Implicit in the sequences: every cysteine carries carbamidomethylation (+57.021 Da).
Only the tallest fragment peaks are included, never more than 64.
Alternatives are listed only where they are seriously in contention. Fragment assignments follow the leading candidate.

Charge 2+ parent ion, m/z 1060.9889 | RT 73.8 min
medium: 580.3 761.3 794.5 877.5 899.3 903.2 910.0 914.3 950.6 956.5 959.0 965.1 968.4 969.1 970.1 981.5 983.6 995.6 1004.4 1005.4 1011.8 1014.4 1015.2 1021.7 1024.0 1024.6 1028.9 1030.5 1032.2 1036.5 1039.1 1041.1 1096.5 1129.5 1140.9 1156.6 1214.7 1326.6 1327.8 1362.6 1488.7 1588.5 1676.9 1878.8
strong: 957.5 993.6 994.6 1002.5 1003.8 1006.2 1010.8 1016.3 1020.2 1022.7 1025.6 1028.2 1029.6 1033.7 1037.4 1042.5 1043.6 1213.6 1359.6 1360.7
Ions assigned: [(794.5, "y(13)++"), (993.6, "y(8)+"), (994.6, "y(8)+ M+1"), (1025.6, "y(17)++"), (1156.6, "y(9)+"), (1213.6, "y(10)+"), (1214.7, "y(10)+ M+1"), (1326.6, "y(11)+")]
Interpretation: ADAIYNM[+15.9949]IGYPNFIM[+31.9898]DPK (0.25)

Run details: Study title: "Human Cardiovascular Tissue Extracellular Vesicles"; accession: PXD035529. Conditions of this sample: organism: Homo sapiens; material: aortic valve tissue extracellular vesicles. The enzyme used for digestion was trypsin. Run on Orbitrap Fusion Lumos, fragmented with CID. Fragment tolerance: 0.5 m/z.